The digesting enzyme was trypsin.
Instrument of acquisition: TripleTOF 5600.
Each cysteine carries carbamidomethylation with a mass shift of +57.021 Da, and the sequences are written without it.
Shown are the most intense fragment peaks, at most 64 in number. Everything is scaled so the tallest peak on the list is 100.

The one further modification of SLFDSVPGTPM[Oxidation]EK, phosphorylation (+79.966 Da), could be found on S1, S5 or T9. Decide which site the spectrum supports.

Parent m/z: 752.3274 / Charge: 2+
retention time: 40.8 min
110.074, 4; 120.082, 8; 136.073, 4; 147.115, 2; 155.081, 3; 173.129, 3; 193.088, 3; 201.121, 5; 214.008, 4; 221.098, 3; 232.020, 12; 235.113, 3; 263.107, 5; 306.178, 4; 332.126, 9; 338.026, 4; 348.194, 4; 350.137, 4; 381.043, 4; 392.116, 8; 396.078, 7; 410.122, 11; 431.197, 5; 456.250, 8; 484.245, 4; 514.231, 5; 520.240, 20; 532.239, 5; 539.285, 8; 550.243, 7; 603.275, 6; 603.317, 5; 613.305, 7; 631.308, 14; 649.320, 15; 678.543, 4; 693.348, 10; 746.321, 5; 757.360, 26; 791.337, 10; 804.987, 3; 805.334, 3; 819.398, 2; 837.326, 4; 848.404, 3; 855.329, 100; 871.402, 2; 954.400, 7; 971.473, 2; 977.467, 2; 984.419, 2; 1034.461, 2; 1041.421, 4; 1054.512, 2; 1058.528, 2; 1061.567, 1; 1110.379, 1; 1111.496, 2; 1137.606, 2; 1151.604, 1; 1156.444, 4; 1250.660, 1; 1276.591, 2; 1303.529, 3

Fits T9, not S5: b(6) at 649.320, y(7) at 855.329 and y(8) at 954.400. Judged by b(6) at 649.320, y(7) at 855.329 and y(8) at 954.400, the fit is to T9 and not to S1. Site assignment: T9 (SLFDSVPGT[Phospho]PM[Oxidation]EK).

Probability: 99%
Identified fragments: 855.329 [y(7)] | 757.360 [y(7)-H3PO4] | 520.240 [y(4)] | 649.320 [b(6)] | 631.308 [b(6)-H2O] | 791.337 [y(7)-CH4SO] | 332.126 [int. FDS-H2O] | 120.082 [imm(F)] | 954.400 [y(8)] | 550.243 [b(5)] | 603.275 [y(5)-H3PO4] | 532.239 [b(5)-H2O] | 201.121 [b(2)] | 1041.421 [y(9)] | 1156.444 [y(10)] | 350.137 [int. FDS] | 837.326 [y(7)-H2O] | 348.194 [b(3)] | 1303.529 [y(11)] | 173.129 [a(2)] | 155.081 [int. PG] | 147.115 [y(1)] | 984.419 [b(9)]